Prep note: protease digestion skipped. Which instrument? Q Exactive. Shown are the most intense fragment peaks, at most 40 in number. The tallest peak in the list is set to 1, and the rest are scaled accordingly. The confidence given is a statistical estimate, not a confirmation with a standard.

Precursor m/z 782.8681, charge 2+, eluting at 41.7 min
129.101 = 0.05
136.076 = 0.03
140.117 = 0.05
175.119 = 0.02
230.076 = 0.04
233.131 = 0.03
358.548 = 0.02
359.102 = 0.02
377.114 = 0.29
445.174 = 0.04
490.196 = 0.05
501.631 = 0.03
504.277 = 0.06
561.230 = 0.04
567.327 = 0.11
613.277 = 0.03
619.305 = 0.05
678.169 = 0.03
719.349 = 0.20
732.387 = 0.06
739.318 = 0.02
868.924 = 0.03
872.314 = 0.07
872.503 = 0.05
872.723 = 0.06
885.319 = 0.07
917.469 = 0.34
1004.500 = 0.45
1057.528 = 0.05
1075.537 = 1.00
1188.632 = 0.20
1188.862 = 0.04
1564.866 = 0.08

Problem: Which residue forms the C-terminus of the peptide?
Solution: R = arginine.

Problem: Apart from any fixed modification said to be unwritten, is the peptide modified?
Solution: Yes, record oxidation on M3.

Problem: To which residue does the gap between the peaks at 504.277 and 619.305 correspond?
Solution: That is a gap of 115.028, so it matches aspartate (D) (residue mass 115.027).

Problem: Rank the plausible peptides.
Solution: DNM(+15.99)IASGQLDESIR (secure)

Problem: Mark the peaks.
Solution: y1 at 175.119; y4 at 504.277; y5 at 619.305; y6 at 732.387; y8 at 917.469; y9 at 1004.500; y10 at 1075.537; b2 at 230.076; b3 at 377.114; b4 at 490.196; b5 at 561.230; y10-18 at 1057.528; b3-18 at 359.102

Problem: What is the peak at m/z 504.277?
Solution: The ion at m/z 504.277 is y4, corresponding to the last 4 residues (ESIR), charge 1+.